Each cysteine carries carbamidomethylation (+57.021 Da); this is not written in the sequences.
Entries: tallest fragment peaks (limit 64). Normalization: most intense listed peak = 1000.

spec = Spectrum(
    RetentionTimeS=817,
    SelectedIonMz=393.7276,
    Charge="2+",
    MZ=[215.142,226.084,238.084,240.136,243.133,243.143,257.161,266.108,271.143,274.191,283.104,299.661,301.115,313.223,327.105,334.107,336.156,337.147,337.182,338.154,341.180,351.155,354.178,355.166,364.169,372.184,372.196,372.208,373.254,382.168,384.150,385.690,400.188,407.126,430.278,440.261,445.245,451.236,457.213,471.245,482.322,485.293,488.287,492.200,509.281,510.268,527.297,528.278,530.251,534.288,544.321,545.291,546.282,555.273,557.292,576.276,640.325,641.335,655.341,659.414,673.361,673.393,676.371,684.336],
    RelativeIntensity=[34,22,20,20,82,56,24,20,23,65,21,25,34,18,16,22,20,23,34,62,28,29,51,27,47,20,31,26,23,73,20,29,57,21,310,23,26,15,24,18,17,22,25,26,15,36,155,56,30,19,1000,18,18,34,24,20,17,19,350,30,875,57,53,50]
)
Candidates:
#1 LENGVVR, confident
Monoisotopic mass: 785.4396 Da; Mass error: +1.4 ppm; Matched intensity: 67%; Bond coverage: 5 of 6; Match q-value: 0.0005; Protein: 3-methylmercaptopropionyl-CoA dehydrogenase (CCNA_03504, A0A0H3CCF5); Measured neutral mass: 785.441 Da
Identified fragments: 215.142 a2, 243.133 b2, 257.161 y2-NH3, 274.191 y2, 283.104 internal ENG-H2O, 301.115 internal ENG, 337.182 y6^2, 373.254 y3, 430.278 y4, 527.297 y5-NH3, 544.321 y5, 655.341 y6-H2O, 673.361 y6

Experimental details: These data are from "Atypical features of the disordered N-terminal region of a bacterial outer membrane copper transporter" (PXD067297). Taxon: Caulobacter vibrioides NA1000. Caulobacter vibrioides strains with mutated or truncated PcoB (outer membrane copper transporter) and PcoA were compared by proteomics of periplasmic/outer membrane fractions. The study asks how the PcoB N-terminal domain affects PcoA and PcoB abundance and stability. Sample conditions: strain: NA1000; medium: PYE. The sample was digested using trypsin. The mass spectrometer used for acquisition was timsTOF Pro.